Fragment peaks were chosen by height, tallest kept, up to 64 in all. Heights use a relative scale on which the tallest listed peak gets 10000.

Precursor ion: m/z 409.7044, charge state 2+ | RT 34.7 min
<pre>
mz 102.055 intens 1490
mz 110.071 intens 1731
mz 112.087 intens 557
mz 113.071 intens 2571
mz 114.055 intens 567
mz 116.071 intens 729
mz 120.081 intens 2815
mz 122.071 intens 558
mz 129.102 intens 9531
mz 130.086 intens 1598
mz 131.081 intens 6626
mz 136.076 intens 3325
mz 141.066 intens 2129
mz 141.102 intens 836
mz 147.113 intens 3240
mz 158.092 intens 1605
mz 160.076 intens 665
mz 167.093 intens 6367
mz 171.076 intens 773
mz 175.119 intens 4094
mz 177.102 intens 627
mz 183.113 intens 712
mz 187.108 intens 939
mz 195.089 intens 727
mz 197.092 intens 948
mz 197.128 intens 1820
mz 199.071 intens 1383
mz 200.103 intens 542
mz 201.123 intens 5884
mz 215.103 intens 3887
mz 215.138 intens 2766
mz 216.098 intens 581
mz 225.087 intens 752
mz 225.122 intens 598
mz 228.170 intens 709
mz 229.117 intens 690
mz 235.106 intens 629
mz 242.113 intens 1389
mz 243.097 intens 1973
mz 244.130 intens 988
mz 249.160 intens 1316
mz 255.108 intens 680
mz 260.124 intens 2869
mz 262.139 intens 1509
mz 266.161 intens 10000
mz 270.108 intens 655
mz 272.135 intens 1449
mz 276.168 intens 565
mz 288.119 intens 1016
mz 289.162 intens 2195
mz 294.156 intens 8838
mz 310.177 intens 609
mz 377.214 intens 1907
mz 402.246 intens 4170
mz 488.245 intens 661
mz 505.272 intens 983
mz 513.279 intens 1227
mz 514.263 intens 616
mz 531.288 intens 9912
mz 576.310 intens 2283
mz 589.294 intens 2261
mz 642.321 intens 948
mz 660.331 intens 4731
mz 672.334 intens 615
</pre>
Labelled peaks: 102.055 is imm. E | 112.087 is imm. R-NH3 | 131.081 is a(1) | 158.092 is y(1)-NH3 | 175.119 is y(1) | 260.124 is a(2) | 270.108 is b(2)-H2O | 288.119 is b(2) | 402.246 is y(4) | 513.279 is y(5)-H2O | 514.263 is y(5)-NH3 | 531.288 is y(5) | 642.321 is y(6)-H2O | 660.331 is y(6)
Peptide matches: {"(cam)-TEEAVGR": 0.55, "ASEDQLR": 0.30}
The evidence is split between these peptides.
Precursor neutral mass: 817.394 Da

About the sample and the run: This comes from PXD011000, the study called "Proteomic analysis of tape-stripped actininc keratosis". Taxon: Homo sapiens. Conditions of this sample: material: skin stratum corneum (tape strip); clinical group: actinic keratosis lesion. Proteins were digested with trypsin. Spectra were recorded on Q Exactive using HCD fragmentation.